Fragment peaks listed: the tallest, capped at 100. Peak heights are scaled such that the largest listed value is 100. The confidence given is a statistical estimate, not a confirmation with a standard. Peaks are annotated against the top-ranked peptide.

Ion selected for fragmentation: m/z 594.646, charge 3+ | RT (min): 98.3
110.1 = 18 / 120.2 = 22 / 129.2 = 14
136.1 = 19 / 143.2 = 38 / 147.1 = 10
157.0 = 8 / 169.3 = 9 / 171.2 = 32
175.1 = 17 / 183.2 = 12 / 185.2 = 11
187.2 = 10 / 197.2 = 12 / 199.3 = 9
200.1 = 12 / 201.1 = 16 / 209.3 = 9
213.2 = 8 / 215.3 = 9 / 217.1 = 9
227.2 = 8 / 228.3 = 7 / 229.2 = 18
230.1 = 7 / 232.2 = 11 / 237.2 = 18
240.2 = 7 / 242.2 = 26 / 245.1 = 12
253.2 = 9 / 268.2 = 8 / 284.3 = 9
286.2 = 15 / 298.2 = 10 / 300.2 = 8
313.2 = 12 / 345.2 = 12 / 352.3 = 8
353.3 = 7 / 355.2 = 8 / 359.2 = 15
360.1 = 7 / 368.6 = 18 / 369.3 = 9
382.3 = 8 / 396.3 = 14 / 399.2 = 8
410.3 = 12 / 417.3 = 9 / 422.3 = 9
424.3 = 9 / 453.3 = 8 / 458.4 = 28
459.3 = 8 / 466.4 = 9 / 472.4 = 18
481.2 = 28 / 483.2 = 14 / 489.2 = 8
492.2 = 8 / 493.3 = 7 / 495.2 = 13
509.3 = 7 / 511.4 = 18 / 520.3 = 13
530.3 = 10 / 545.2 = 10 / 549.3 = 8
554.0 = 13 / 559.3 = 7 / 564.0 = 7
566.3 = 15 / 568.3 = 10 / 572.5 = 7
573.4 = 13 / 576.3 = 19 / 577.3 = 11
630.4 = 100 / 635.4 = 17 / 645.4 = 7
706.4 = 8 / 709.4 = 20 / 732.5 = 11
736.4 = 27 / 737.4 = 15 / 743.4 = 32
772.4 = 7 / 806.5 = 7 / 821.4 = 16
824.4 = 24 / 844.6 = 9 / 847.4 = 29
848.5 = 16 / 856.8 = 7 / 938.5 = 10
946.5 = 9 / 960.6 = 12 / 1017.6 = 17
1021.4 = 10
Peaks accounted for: 110.1 -> immonium H, 175.1 -> y1+, 232.2 -> y2+, 237.2 -> b2+, 242.2 -> b4++, 345.2 -> y3+, 355.2 -> b6++, 458.4 -> y4+, 459.3 -> y4+ M+1, 483.2 -> b4+, 520.3 -> b9++, 573.4 -> y5+, 630.4 -> y6+, 709.4 -> b6+, 743.4 -> y7+, 806.5 -> b7-H2O+, 824.4 -> b7+, 844.6 -> y8+, 938.5 -> b8+, 1021.4 -> b9-H2O+
Matches:
1. HVDMLLDNTLGDLLGR - high
PTMs: none
Formula: C76H128N22O25S
Theoretical neutral mass: 1780.9142 Da
Explained intensity: 29%
Bond coverage: 12 of 15
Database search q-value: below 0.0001
Source protein: YomR (SPN3US_0168, G5DER1)
Organism: Salmonella phage

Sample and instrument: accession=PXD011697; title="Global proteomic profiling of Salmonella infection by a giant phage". Biological source: Salmonella phage SPN3US. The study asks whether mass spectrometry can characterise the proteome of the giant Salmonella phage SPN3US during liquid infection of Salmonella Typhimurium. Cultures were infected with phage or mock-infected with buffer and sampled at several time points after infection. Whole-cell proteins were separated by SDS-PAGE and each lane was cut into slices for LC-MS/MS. Sample conditions: material: cells; medium: M9CA medium with glucose. The proteins underwent trypsin digestion. Tandem mass spectra were obtained on Orbitrap Fusion Lumos. Fragment m/z values are accurate only to about 0.5.